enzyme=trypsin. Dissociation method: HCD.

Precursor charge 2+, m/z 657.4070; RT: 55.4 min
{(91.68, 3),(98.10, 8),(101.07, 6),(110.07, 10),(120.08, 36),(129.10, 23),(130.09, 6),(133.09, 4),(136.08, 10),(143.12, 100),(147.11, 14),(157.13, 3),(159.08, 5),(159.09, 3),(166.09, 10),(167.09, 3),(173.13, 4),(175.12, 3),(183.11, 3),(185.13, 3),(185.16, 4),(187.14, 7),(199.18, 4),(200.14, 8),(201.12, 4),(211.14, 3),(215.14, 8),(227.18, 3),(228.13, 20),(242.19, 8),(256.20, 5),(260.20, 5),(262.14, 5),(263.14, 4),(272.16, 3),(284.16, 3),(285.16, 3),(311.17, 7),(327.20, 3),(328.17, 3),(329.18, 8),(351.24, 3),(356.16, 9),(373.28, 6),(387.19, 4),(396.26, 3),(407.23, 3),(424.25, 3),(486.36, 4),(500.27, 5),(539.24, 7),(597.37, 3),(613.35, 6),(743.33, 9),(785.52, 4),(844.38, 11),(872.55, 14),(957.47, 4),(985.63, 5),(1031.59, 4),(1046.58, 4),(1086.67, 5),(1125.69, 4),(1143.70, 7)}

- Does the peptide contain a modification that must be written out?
  Yes (carbamidomethylation on the N-terminus).

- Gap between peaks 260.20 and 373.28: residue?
  The gap equals 113.08 and corresponds to leucine or isoleucine (L/I), which has a residue mass of 113.08.

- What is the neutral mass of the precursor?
  With 1.00728 as the proton mass, (m/z − 1.00728) × 2 = 1312.799 Da.

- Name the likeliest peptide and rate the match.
  [+57.0215]-LGTLSALDILIK 0.85

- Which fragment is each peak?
    143.12 a1
  129.10 y1-H2O
  228.13 b2
  872.55 y8
  147.11 y1
  215.14 int TL
  200.14 a2
  242.19 y2-H2O
  329.18 b3
  311.17 b3-H2O
  1143.70 y11
  187.14 int TL-CO
  373.28 y3
  130.09 y1-NH3
  260.20 y2
  1086.67 y10
  159.08 int GT
  985.63 y9
  486.36 y4
  173.13 int LS-CO
  201.12 int LS
  785.52 y7
  199.18 int IL-CO
  387.19 int SALD
  1125.69 y11-H2O
  157.13 int AL-CO
  185.13 int AL
  227.18 int IL
  424.25 b4-H2O
  183.11 int LS-H2O
  272.16 int GTL